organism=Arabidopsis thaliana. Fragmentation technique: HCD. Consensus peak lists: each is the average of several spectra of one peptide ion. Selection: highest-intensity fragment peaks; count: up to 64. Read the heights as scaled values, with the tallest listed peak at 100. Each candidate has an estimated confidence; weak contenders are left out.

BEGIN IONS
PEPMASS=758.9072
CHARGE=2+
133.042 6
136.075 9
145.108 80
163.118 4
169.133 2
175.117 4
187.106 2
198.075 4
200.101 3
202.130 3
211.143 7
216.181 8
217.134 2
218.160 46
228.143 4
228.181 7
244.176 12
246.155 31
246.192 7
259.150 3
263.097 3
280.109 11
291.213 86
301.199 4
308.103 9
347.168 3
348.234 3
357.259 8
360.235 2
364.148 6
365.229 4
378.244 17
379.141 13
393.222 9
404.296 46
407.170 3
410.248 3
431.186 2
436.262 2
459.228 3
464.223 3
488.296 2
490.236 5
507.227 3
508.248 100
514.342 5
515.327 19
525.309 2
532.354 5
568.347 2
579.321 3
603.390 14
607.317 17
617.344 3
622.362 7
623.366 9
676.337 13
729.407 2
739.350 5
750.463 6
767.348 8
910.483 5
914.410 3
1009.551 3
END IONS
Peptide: [iTRAQ4plex]-TFDVC[Carbamidomethyl]FAQLK[iTRAQ4plex]
Probability correct: 99%
Calculated mass: 1515.7999 Da | Matched intensity: 76% | Cleavages seen: 9 of 9 | From protein: Triosephosphate isomerase, chloroplastic (TIM, Q9SKP6) | Protein positions: 199-208 | Protein's organism: Arabidopsis thaliana | Residues the ladder does not order: none
Ion assignments: 133.042 -> imm(C(cam)); 145.108 -> tag ion; 200.101 -> internal-AQ; 218.160 -> a1; 246.155 -> b1; 263.097 -> internal-FD; 280.109 -> internal-C[Carbamidomethyl]F-CO; 291.213 -> y1; 308.103 -> internal-C[Carbamidomethyl]F; 347.168 -> internal-FAQ; 365.229 -> a2; 379.141 -> internal-C[Carbamidomethyl]FA; 393.222 -> b2; 404.296 -> y2; 407.170 -> internal-VC[Carbamidomethyl]F; 490.236 -> b3-H2O; 508.248 -> b3; 514.342 -> y3-H2O; 515.327 -> y3-NH3; 532.354 -> y3; 579.321 -> a4; 603.390 -> y4; 607.317 -> b4; 739.350 -> a5; 750.463 -> y5; 767.348 -> b5; 910.483 -> y6; 914.410 -> b6; 1009.551 -> y7